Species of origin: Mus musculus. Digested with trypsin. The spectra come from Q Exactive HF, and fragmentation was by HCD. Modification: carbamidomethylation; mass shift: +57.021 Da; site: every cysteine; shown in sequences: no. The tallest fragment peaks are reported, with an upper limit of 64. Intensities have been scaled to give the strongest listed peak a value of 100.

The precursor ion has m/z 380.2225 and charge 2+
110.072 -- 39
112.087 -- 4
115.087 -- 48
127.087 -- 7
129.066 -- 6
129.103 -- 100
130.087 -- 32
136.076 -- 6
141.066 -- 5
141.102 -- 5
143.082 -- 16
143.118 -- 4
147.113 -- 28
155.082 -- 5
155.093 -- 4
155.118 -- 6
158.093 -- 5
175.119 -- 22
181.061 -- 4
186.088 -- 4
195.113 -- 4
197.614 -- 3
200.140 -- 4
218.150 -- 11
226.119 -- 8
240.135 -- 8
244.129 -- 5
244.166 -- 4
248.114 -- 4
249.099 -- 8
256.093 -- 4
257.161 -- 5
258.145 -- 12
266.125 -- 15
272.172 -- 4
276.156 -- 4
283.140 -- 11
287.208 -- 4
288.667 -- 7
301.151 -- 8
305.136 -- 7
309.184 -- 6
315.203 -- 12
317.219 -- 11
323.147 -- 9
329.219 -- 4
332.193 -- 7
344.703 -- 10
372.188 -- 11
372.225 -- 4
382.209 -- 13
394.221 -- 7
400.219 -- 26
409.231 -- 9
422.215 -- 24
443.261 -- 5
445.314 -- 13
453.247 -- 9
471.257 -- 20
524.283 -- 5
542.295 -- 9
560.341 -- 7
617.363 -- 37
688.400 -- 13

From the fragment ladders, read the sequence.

Precursor record: m/z 380.2225 | charge 2+ | neutral mass 758.430 Da.

y series, reading in from the C-terminus, initial value water plus a proton (19.018):
y1 147.113: +128.095 = K
y2 218.150: +71.037 = A
y3 317.219: +99.069 = V
y4 445.314: +128.095 = K
y5 560.341: +115.027 = D
y6 617.363: +57.022 = G
y7 688.400: +71.037 = A
From the end of the y ladder to the whole peptide (MH+): 71.04 = A

b ions read from the N-terminal end; the starting point is a proton (1.007):
b2 143.082: +142.075 = a gap consistent with A + A
b? 542.295: +399.213 = an open gap
Remainder from the last b ion to MH+ minus water: 199.13 = tentatively A + K, order unknown

The matched sequence, AAGDKVAK, has a theoretical mass of 758.429 Da.

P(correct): 0.99
Explained peaks:
129.10  y1-H2O
115.09  a2
617.36  y6
130.09  y1-NH3
147.11  y1
400.22  int GDKV
143.08  b2
688.40  y7
445.31  y4
317.22  y3
372.19  int AGDK
218.15  y2
344.70  y7++
542.30  b6
301.15  int GDK
560.34  y5
309.18  y6++
524.28  b6-H2O
200.14  y2-H2O